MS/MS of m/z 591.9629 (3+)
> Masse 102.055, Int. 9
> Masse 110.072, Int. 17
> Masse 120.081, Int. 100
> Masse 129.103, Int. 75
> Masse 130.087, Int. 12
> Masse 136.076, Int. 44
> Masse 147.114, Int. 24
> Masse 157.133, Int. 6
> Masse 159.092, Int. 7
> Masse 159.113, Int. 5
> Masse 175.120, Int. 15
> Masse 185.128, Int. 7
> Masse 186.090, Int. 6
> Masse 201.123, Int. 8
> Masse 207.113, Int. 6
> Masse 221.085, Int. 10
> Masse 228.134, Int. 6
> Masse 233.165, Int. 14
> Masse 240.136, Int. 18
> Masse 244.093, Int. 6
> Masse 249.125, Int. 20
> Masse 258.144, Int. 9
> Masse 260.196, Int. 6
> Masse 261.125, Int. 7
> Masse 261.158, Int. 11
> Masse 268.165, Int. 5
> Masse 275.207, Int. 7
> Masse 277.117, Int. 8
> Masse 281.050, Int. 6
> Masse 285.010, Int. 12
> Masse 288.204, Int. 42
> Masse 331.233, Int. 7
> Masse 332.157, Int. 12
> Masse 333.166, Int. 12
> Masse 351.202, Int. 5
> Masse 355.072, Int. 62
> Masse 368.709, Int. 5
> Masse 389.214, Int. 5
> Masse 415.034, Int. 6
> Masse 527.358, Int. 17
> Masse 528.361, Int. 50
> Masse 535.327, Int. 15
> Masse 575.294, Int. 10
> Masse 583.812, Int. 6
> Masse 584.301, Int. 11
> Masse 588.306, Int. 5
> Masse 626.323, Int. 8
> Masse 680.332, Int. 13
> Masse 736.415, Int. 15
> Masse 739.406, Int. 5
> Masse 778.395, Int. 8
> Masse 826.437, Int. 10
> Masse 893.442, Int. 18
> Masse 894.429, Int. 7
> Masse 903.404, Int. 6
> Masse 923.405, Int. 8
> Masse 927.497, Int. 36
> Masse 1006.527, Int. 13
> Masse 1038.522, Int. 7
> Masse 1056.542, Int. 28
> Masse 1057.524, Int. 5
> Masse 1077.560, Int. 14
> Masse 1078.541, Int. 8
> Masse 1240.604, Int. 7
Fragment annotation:
147.114: y1
275.207: y2
535.327: y4
268.165: y4^2
778.395: y6
893.442: y7
1006.527: y8
1077.560: y9
1240.604: y10
277.117: b2
129.103: y1-H2O
130.087: y1-NH3
249.125: a2
102.055: imm E
120.081: imm F
136.076: imm Y
Possible sequences:
  FEGSLYAIDNEPYKK | near certain, 99%
Modified residues: none; Monoisotopic mass: 1772.8621 Da; Bonds covered: 9 of 14; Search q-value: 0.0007; Organism: Saccharomyces cerevisiae; Stretches of unproven order: F1-E2, G3-L5, N10-E11, P12-Y13
Likely co-fragmented peptide: KETSLFQGFK, 2+, precursor 592.82. Ions: b2 258.144, y3 351.202, y8 927.497, b9 1038.522, y9 1056.542

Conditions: The sample derives from Saccharomyces cerevisiae. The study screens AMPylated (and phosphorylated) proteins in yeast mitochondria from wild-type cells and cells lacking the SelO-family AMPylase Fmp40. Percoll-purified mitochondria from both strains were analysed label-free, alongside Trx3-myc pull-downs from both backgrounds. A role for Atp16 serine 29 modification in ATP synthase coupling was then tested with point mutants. Sample details: material: mitochondria; genotype: fmp40 deletion; method: Orbitrap Exploris 480, DDA positive mode. Peptides were generated by digestion with trypsin. MS2 fragmentation method: HCD.